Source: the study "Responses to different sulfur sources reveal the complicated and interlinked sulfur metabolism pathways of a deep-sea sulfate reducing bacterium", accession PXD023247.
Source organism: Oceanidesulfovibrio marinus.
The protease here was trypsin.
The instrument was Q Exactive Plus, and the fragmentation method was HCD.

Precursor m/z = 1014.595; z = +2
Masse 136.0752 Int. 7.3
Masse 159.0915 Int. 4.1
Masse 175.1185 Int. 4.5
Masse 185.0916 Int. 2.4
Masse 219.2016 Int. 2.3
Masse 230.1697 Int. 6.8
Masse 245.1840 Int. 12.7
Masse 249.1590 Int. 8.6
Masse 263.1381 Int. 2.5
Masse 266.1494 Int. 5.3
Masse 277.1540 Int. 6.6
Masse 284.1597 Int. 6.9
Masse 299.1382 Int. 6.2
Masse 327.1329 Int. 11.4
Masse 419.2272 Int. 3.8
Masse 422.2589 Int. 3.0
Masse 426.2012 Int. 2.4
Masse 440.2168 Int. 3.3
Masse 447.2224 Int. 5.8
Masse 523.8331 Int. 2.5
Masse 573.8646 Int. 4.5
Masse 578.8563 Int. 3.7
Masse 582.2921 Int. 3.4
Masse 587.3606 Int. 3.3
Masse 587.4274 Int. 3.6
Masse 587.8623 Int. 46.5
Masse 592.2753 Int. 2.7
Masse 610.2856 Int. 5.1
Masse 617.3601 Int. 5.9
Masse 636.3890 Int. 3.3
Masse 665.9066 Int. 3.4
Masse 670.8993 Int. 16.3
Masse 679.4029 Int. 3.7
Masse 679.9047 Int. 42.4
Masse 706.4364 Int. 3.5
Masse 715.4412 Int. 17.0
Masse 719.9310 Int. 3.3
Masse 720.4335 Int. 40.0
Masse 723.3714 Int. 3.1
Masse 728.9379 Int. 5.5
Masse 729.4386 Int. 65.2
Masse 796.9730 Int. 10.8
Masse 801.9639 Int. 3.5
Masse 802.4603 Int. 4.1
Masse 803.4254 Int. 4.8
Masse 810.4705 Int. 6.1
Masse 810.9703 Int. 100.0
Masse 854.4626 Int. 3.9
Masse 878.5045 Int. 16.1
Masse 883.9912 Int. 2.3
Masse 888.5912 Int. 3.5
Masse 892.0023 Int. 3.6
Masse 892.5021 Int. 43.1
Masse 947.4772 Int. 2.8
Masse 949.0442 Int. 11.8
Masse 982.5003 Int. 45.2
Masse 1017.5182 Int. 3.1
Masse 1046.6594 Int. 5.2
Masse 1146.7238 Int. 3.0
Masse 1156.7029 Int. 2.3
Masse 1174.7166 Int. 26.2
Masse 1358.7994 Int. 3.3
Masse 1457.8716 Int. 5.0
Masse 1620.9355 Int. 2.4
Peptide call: [TMT6plex]-K[TMT6plex]TSLGTQPSVYYII
How sure: 99%
Lower-ranked matches: none
Chemical formula: C89[13C]8H156N18[15N]2O26; Theoretical neutral mass: 2027.1709 Da; Explained intensity: 76%; Cleavages seen: 10 of 13; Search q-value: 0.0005
Peaks accounted for:
Masse 136.0752 Int. 7.3 imm Y
Masse 159.0915 Int. 4.1 ?
Masse 175.1185 Int. 4.5 ?
Masse 185.0916 Int. 2.4 int(PS)
Masse 219.2016 Int. 2.3 ?
Masse 230.1697 Int. 6.8 whole tag
Masse 245.1840 Int. 12.7 y2
Masse 249.1590 Int. 8.6 int(YI-28)
Masse 263.1381 Int. 2.5 int(VY)
Masse 266.1494 Int. 5.3 int(PSV-18)
Masse 277.1540 Int. 6.6 int(YI)
Masse 284.1597 Int. 6.9 int(PSV)
Masse 299.1382 Int. 6.2 int(YY-28)
Masse 327.1329 Int. 11.4 int(YY)
Masse 419.2272 Int. 3.8 ?
Masse 422.2589 Int. 3.0 ?
Masse 426.2012 Int. 2.4 int(VYY)
Masse 440.2168 Int. 3.3 int(YYI)
Masse 447.2224 Int. 5.8 int(PSVY)
Masse 523.8331 Int. 2.5 ?
Masse 573.8646 Int. 4.5 ?
Masse 578.8563 Int. 3.7 b7-18^2+
Masse 582.2921 Int. 3.4 ?
Masse 587.3606 Int. 3.3 ?
Masse 587.4274 Int. 3.6 b1
Masse 587.8623 Int. 46.5 b7^2+
Masse 592.2753 Int. 2.7 ?
Masse 610.2856 Int. 5.1 int(PSVYY)
Masse 617.3601 Int. 5.9 ?
Masse 636.3890 Int. 3.3 b8^2+
Masse 665.9066 Int. 3.4 ?
Masse 670.8993 Int. 16.3 b9-18^2+
Masse 679.4029 Int. 3.7 ?
Masse 679.9047 Int. 42.4 b9^2+
Masse 706.4364 Int. 3.5 ?
Masse 715.4412 Int. 17.0 ?
Masse 719.9310 Int. 3.3 ?
Masse 720.4335 Int. 40.0 b10-18^2+
Masse 723.3714 Int. 3.1 int(PSVYYI)
Masse 728.9379 Int. 5.5 ?
Masse 729.4386 Int. 65.2 b10^2+
Masse 796.9730 Int. 10.8 ?
Masse 801.9639 Int. 3.5 b11-18^2+
Masse 802.4603 Int. 4.1 b11-17^2+
Masse 803.4254 Int. 4.8 ?
Masse 810.4705 Int. 6.1 ?
Masse 810.9703 Int. 100.0 b11^2+
Masse 854.4626 Int. 3.9 y7
Masse 878.5045 Int. 16.1 ?
Masse 883.9912 Int. 2.3 b12-17^2+
Masse 888.5912 Int. 3.5 b4
Masse 892.0023 Int. 3.6 ?
Masse 892.5021 Int. 43.1 b12^2+
Masse 947.4772 Int. 2.8 ?
Masse 949.0442 Int. 11.8 b13^2+
Masse 982.5003 Int. 45.2 ?
Masse 1017.5182 Int. 3.1 ?
Masse 1046.6594 Int. 5.2 b6
Masse 1146.7238 Int. 3.0 a7
Masse 1156.7029 Int. 2.3 b7-18
Masse 1174.7166 Int. 26.2 b7
Masse 1358.7994 Int. 3.3 b9
Masse 1457.8716 Int. 5.0 b10
Masse 1620.9355 Int. 2.4 b11